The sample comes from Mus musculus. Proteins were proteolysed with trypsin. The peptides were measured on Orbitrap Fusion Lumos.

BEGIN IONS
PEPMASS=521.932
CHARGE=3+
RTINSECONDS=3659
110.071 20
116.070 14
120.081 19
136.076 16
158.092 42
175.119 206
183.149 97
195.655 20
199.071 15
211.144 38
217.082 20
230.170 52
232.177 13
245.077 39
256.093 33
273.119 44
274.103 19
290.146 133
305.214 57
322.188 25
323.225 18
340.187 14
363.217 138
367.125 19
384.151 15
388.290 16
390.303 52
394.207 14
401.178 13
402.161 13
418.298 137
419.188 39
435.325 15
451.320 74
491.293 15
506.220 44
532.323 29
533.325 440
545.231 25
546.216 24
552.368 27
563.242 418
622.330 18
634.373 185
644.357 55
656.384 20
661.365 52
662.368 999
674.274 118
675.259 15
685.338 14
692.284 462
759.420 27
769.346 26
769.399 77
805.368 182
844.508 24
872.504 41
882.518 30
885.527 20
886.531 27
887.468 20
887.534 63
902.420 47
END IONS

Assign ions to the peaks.
mz,ion
175.119,y1 +R
290.146,y2 +D
419.188,y3 +E
506.220,y4 +S
563.242,y5 +G
692.284,y6 +E
805.368,y7 +L
902.420,y8 +P
418.298,b1 +(tmtpro)-I
533.325,b2 +D
662.368,b3 +E
759.420,b4 +P
872.504,b5 +L
158.092,y1-NH3
273.119,y2-NH3
401.178,y3-H2O
402.161,y3-NH3
545.231,y5-H2O
546.216,y5-NH3
674.274,y6-H2O
675.259,y6-NH3
644.357,b3-H2O
390.303,a1
634.373,a3
844.508,a5
183.149,PL-CO internal
199.071,SE-H2O internal
211.144,PL internal
217.082,SE internal
245.077,DE internal
256.093,EGS-H2O internal
274.103,EGS internal
340.187,EPL internal
305.214,intact tag

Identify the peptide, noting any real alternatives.
(tmtpro)-IDEPLEGSEDR (near certain, 99%)

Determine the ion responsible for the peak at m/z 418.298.
It is b1 at m/z 418.298: the first residue (I), charge 1+.

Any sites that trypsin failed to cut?
Missed cleavages: none.

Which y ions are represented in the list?
y1, y2, y3, y4, y5, y6, y7 and y8.